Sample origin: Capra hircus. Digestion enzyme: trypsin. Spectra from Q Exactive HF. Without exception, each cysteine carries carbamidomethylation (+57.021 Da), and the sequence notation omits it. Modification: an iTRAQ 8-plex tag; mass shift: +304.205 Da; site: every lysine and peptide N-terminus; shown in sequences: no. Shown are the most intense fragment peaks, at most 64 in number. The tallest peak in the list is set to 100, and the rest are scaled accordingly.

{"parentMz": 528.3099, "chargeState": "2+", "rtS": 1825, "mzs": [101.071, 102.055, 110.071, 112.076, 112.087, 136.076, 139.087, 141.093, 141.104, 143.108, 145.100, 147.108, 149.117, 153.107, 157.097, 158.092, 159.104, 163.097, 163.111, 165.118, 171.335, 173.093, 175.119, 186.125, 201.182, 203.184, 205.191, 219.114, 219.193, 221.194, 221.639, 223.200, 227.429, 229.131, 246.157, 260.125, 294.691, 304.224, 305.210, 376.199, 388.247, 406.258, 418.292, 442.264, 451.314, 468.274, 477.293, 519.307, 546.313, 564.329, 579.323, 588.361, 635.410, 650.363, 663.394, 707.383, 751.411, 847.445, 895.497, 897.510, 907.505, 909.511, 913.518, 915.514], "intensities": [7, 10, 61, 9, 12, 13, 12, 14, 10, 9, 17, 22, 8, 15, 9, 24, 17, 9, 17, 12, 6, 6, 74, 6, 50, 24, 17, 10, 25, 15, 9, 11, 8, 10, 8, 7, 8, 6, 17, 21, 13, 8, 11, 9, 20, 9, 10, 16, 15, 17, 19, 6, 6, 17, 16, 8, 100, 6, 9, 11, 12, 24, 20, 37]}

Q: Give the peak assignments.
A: 175.119 = y(1); 158.092 = y(1)-NH3; 376.199 = y(3)-NH3; 579.323 = y(5); 650.363 = y(6); 564.329 = b(3); 305.210 = tag ion; 519.307 = prec-H2O(2+); 663.394 = b(4); 546.313 = b(3)-H2O; 112.087 = imm. R-NH3; 229.131 = y(2)-NH3; 477.293 = b(2); 406.258 = b(1); 246.157 = y(2)

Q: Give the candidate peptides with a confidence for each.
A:
- TASVFAR [95%]

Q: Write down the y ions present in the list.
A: y1, y2, y5 and y6.

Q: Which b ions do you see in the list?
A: b1, b2, b3 and b4.

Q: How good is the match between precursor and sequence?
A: Expected m/z 528.3112; deviation -2.4 ppm.

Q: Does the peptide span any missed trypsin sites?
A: Count: 0.